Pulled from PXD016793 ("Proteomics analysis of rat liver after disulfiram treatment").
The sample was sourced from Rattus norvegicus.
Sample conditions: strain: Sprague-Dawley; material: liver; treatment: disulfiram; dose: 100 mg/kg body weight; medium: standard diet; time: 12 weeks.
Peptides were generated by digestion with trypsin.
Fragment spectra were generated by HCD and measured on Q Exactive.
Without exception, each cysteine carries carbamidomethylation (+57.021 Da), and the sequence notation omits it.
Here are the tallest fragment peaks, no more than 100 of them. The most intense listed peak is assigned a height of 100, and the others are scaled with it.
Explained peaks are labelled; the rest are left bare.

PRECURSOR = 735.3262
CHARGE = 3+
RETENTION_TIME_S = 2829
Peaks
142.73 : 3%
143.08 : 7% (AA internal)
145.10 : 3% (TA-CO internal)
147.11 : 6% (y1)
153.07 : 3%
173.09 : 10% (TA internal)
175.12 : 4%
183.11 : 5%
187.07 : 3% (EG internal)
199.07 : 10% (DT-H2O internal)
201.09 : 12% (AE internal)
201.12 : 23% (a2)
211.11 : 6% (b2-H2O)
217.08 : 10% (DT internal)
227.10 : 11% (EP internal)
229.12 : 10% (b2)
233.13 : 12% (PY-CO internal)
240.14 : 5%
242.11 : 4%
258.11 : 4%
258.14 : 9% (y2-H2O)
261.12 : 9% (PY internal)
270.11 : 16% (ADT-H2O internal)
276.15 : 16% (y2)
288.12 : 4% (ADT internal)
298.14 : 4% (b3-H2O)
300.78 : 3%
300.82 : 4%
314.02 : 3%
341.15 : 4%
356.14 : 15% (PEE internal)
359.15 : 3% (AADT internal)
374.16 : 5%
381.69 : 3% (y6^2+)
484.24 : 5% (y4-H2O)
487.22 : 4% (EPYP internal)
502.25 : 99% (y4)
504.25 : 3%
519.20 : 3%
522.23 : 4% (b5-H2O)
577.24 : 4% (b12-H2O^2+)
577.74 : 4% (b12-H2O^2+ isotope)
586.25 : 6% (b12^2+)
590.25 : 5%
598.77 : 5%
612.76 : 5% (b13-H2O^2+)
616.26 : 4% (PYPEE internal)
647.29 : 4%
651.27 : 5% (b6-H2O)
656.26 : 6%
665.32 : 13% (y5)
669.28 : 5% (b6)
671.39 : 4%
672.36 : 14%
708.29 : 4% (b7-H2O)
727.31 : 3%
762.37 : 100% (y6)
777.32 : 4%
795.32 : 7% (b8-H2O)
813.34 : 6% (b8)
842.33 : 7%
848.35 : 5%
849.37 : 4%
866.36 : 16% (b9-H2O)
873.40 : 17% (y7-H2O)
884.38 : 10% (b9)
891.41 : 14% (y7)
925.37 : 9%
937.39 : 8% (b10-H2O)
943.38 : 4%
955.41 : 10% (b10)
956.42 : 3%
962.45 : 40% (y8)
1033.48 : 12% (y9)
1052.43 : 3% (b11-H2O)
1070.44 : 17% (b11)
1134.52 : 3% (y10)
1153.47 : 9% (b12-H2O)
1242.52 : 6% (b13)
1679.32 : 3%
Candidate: EVSSHEGSAADTAAEPYPEEK [very strong, 99%]
Modifications: none
Chemical formula: C92H138N24O39
Protein: Calcium uptake protein 1, mitochondrial (Micu1, Q6P6Q9)
Residues: 81-101
Organism: Rattus norvegicus